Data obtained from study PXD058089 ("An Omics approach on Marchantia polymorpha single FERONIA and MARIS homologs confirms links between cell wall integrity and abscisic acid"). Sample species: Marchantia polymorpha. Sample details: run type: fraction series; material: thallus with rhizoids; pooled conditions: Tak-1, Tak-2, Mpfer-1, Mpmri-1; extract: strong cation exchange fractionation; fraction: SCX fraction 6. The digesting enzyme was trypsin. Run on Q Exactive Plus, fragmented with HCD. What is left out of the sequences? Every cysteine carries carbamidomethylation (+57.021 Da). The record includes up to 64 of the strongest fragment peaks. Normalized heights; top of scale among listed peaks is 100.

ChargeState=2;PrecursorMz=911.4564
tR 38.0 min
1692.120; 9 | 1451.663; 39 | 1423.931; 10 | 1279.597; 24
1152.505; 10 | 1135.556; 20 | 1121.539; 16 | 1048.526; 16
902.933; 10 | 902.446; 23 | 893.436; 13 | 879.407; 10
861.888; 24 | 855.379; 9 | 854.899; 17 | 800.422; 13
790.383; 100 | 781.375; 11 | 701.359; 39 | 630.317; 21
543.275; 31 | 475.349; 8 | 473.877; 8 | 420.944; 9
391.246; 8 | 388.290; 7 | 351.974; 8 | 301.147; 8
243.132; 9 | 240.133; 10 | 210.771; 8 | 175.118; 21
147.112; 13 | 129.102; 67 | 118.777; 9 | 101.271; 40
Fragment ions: 147.112 [y1 +K] | 630.317 [y7] | 701.359 [y8 +A] | 800.422 [y9 +V] | 1048.526 [y11 +FT] | 1135.556 [y12 +S] | 1451.663 [y16] | 790.383 [y17^2+ +K] | 854.899 [y18^2+ +E] | 243.132 [b2 +LE] | 543.275 [b5 +KGD] | 1121.539 [b11] | 1279.597 [b13 +AS] | 129.102 [y1-H2O] | 781.375 [y17-H2O^2+] | 902.446 [prec-H2O^2+] | 902.933 [prec-NH3^2+] | 301.147 [int. KGD]
Peptide: LEKGDGSSFTVASGGGPQK (prob. 0.99)
PTMs: none
Elemental formula: C77H124N22O29
Calculated monoisotopic mass: 1820.8905 Da
Bond coverage: 11 of 18
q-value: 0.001
Protein match: PPIase cyclophilin-type domain-containing protein (AXG93_2884s1190, A0A176WNB5)
Organism: Marchantia polymorpha
Observed mass: 1820.898 Da
Residues whose order the peaks leave open: G4-D5, G6-S7, F9-T10, G14-Q18